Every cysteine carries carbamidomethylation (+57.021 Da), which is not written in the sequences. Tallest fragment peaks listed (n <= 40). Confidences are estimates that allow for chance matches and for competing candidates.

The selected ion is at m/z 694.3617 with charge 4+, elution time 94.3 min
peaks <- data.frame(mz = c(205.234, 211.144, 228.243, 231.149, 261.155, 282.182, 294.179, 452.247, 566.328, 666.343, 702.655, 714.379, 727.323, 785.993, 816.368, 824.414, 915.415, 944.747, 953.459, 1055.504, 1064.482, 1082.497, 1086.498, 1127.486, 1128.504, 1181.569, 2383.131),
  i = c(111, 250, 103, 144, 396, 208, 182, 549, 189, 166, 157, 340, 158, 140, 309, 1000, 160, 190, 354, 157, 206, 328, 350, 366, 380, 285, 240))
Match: ESGEKDVAVGNPIAILVEEGTDVSAFK
Match confidence: fairly confident
Chemical formula: C121H196N30O44; Calculated monoisotopic mass: 2773.4022 Da; Intensity explained: 59%; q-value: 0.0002; From protein: Acetyltransferase component of pyruvate dehydrogenase complex (SMACR_09047, A0A8S8ZK53); Protein positions: 94-120; Measured neutral mass: 2773.418 Da
Explained peaks: 294.179 y2; 452.247 y4; 666.343 y6; 824.414 y8; 953.459 y9; 1082.497 y10; 1181.569 y11; 816.368 b8; 1086.498 b11; 1064.482 y10-H2O; 727.323 b7-H2O; 211.144 int. PI; 282.182 int. PIA

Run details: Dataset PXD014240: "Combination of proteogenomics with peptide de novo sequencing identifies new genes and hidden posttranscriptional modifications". The sample derives from Sordaria macrospora. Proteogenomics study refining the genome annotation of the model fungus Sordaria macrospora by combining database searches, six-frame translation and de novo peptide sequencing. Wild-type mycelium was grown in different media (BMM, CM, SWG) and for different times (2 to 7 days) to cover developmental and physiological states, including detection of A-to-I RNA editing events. Recorded for this sample: strain: R19027 (wild type); genotype: wild type; genome: PRJNA391581; material: mycelium; time: 7 days; medium: BMM liquid medium; method: trypsin digestion, pH 8. Digestion protease: trypsin.